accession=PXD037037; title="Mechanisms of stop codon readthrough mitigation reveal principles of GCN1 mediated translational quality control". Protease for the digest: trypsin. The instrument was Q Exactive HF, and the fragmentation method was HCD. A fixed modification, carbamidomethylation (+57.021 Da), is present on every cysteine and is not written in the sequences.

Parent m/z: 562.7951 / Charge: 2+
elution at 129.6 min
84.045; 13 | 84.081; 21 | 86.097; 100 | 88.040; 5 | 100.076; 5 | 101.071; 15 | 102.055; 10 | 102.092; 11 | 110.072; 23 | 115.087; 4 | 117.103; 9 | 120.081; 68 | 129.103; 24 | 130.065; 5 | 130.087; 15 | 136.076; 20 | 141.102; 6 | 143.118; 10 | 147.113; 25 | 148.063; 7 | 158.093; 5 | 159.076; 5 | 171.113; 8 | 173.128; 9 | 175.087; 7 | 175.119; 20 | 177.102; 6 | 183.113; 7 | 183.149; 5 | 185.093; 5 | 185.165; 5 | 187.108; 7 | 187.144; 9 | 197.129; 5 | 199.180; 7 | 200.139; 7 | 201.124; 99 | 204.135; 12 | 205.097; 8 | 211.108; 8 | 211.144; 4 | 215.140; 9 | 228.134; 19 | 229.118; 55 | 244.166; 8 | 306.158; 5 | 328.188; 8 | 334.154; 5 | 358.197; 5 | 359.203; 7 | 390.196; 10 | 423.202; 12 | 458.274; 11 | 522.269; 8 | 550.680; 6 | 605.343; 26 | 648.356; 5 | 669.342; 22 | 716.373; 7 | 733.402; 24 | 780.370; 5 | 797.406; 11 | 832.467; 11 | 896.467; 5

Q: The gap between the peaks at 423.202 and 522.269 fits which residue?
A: The interval measures 99.067 and matches valine (V), residue mass 99.068.

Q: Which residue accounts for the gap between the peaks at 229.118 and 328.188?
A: The residue matching the gap of 99.070 is valine (V), residue mass 99.068.

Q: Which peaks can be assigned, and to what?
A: 175.119 = y1+ +R, 423.202 = y3+ +TM(+15.99), 522.269 = y4+ +V, 669.342 = y5+ +F, 797.406 = y6+ +Q, 896.467 = y7+ +V, 229.118 = b2+ +DI, 328.188 = b3+ +V, 158.093 = y1-NH3+, 359.203 = y3-CH4SO+, 458.274 = y4-CH4SO+, 605.343 = y5-CH4SO+, 733.402 = y6-CH4SO+, 780.370 = y6-NH3+, 390.196 = y6-H2O++, 832.467 = y7-CH4SO+, 211.108 = b2-H2O+, 88.040 = a1+, 201.124 = a2+, 200.139 = internal VQ-CO, 228.134 = internal VQ, 84.045 = Imm-Q-NH3, 86.097 = Imm-L/I, 101.071 = Imm-Q, 120.081 = Imm-F

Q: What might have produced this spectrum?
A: DIVQFVTM(+15.99)R (99%)